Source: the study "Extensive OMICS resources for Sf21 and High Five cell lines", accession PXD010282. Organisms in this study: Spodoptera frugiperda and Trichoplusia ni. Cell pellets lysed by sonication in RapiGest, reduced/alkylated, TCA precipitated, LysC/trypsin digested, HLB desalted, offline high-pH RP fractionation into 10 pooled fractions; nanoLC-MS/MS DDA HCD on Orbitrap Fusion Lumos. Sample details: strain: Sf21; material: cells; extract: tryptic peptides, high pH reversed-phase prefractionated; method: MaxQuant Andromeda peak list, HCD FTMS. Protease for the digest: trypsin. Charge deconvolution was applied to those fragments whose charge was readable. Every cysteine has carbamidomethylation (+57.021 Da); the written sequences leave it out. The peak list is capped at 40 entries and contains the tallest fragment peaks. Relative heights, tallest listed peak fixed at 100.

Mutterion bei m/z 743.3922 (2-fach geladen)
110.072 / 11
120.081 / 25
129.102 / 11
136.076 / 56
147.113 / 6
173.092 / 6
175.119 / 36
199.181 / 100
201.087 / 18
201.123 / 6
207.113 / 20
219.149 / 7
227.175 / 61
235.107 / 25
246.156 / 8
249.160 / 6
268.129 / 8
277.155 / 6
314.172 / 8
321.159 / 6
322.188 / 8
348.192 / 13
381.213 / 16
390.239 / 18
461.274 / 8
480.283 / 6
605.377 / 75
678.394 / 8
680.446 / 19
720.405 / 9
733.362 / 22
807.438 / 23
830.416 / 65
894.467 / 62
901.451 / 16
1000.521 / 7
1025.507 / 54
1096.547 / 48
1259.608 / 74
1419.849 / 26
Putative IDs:
1. IIYAMSSDGLLFR, confident, 99%
Modifications: none
Molecular formula: C68H108N16O19S
Calculated mass: 1484.7697 Da
Error: +0.1 ppm
Explained intensity: 72%
Neutral mass: 1484.770 Da
Order taken from the database: G9-L11
Identified fragments: 175.119 is y1, 322.188 is y2, 605.377 is y5, 720.405 is y6, 807.438 is y7, 894.467 is y8, 1025.507 is y9, 1096.547 is y10, 1259.608 is y11, 227.175 is b2, 390.239 is b3, 461.274 is b4, 199.181 is a2, 207.113 is int(YA-CO), 235.107 is int(YA), 249.160 is int(IY-CO), 277.155 is int(IY), 348.192 is int(IYA), 120.081 is Imm-F, 136.076 is Imm-Y